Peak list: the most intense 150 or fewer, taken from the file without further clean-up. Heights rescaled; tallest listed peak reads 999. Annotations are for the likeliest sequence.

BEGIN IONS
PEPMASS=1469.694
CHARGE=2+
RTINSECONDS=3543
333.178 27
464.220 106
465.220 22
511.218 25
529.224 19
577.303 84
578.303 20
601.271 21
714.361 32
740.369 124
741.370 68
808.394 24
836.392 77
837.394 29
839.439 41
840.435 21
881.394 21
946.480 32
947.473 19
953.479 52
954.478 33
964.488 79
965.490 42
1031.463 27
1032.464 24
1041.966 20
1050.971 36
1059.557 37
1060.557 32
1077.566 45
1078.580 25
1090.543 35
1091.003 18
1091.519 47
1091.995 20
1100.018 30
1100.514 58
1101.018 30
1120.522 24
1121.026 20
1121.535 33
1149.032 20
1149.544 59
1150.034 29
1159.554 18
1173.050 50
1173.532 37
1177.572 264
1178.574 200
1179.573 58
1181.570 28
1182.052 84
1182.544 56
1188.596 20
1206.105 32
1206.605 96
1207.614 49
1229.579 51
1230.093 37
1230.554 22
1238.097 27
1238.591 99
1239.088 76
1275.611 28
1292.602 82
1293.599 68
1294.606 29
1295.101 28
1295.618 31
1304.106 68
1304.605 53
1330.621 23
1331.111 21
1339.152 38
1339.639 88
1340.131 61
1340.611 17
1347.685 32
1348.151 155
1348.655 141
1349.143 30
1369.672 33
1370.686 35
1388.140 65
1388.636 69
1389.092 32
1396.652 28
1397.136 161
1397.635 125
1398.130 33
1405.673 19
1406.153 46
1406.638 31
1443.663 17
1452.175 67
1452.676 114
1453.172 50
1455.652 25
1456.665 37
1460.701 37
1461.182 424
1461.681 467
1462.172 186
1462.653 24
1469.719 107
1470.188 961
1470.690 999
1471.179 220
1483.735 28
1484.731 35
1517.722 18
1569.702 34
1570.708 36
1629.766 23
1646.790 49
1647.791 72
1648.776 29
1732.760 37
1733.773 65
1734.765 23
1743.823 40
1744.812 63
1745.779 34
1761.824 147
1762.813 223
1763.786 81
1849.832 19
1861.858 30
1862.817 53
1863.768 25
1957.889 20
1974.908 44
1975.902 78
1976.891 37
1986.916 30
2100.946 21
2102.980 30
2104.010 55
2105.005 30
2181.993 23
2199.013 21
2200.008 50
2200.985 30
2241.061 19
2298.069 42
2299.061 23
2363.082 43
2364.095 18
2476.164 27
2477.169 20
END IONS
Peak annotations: y3 = 333.178; y4 = 464.220; y5 = 577.303; y6 = 740.369; y7 = 839.439; y8 = 953.479; y9 = 1090.543; y10 = 1177.572; y11 = 1292.602; y12 = 1455.652; y13 = 1569.702; y14 = 1732.760; y16 = 1974.908; y17 = 2102.980; y18++ = 1120.522; y19++ = 1149.032; b5 = 529.224; b8 = 836.392; b9 = 964.488; b10 = 1077.566; b11 = 1206.605; b12 = 1369.672; b13 = 1483.735; b14 = 1646.790; b15 = 1761.824; b15++ = 881.394; b19 = 2199.013; b19++ = 1100.018; b21++ = 1238.097; b24++ = 1396.652; y10-H2O = 1159.554; y16-NH3 = 1957.889; y23-NH3++ = 1339.152; b5-H2O = 511.218; b9-H2O = 946.480; b10-H2O = 1059.557; b11-H2O = 1188.596; b14-NH3 = 1629.766; b15-H2O = 1743.823; b15-NH3 = 1744.812; b18-NH3++ = 1041.966; b19-NH3 = 2181.993; b19-H2O++ = 1091.003; b19-NH3++ = 1091.519; b20-NH3++ = 1173.050; b21-NH3++ = 1229.579; b23-NH3++ = 1330.621; b24-NH3++ = 1388.140; a8 = 808.394; precursor-H2O++ = 1460.701; precursor-NH3++ = 1461.182; y4 isotope = 465.220; y5 isotope = 578.303; y6 isotope = 741.370; b8 isotope = 837.394; y7 isotope = 840.435; y8 isotope = 954.478; b9 isotope = 965.490; b10-H2O isotope = 1060.557; b19++ isotope = 1100.514; b19++ 2nd isotope = 1101.018; y18++ isotope = 1121.026; y18++ 2nd isotope = 1121.535; y10 isotope = 1178.574; y10 2nd isotope = 1179.573; b11 isotope = 1207.614; y11 isotope = 1293.599; y11 2nd isotope = 1294.606; y11 3rd isotope = 1295.618; b12 isotope = 1370.686; b24-NH3++ isotope = 1388.636; y12 isotope = 1456.665; precursor-NH3++ isotope = 1461.681; precursor-NH3++ 2nd isotope = 1462.172; b13 isotope = 1484.731; y13 isotope = 1570.708; b14 isotope = 1647.791; y14 isotope = 1733.773; y14 2nd isotope = 1734.765; b15 isotope = 1762.813; y16 isotope = 1975.902; y16 2nd isotope = 1976.891; b19 isotope = 2200.008
Possible peptides:
1. EDGNILGHKLEYNYN(deam)SHNVYIMADK (very strong)
Modified residues: deamidation on N15
Calculated mass: 2937.3603 Da
Matched intensity: 50%
Bonds covered: 19 of 24
Stretches of unproven order: E1-I5, A23-D24

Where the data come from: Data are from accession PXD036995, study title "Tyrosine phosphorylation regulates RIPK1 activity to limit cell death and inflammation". The sample derives from Homo sapiens. The study asks how tyrosine phosphorylation of RIPK1 regulates TNF-induced cell death and inflammation. For the proteomics part, Flag-tagged human RIPK1 was overexpressed in HEK293T cells and immunoprecipitated to identify associated proteins, including candidate kinases, by LC-MS/MS of excised gel bands. Conditions of this sample: strain: HEK293T; material: cells; genotype: overexpression of Flag-tagged human RIPK1; treatment: anti-Flag pull-down of Flag-RIPK1; extract: anti-Flag immunoprecipitate, in-gel tryptic digest. Cleaved with trypsin. The fragmentation method was HCD, and the measurements were made on Orbitrap Fusion.